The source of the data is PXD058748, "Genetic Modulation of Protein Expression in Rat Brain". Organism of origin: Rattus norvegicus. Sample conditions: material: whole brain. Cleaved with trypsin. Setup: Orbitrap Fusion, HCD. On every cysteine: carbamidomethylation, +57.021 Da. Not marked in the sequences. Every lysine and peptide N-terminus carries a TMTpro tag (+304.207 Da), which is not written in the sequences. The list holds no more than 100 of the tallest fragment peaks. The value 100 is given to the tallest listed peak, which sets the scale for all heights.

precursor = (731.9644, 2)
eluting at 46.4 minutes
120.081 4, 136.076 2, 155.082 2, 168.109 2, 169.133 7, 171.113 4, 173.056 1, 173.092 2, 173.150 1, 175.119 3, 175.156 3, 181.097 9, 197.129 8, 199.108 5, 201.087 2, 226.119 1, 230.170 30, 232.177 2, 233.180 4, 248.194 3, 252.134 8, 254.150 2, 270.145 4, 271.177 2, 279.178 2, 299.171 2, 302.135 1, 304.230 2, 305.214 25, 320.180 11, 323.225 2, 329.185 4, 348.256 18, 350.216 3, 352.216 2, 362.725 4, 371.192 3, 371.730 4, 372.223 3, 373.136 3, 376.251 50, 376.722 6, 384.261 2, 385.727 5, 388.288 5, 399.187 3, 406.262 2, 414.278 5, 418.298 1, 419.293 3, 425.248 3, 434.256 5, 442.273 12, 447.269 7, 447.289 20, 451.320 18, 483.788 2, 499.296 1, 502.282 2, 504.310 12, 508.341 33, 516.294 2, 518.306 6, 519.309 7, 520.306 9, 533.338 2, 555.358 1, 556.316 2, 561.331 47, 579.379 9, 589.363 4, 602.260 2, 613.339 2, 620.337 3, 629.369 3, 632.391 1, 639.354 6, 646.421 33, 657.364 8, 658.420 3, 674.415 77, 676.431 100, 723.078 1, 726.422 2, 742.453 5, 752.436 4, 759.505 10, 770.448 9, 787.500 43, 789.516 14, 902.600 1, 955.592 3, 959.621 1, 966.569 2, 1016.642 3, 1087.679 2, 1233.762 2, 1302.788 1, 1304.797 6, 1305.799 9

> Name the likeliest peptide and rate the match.
AAGGLLPAGK
Posterior probability: 99%
Other contenders: none close

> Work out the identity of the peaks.
451.320 y1 +K, 508.341 y2 +G, 579.379 y3 +A, 676.431 y4 +P, 789.516 y5 +L, 902.600 y6 +L, 959.621 y7 +G, 1016.642 y8 +G, 1087.679 y9 +A, 376.251 b1 +A, 447.289 b2 +A, 504.310 b3 +G, 561.331 b4 +G, 674.415 b5 +L, 787.500 b6 +L, 955.592 b8 +PA, 658.420 y4-H2O, 348.256 a1, 419.293 a2, 533.338 a4, 646.421 a5, 759.505 a6, 171.113 int(GL), 226.119 int(PAG), 299.171 int(AGGL), 305.214 tag ion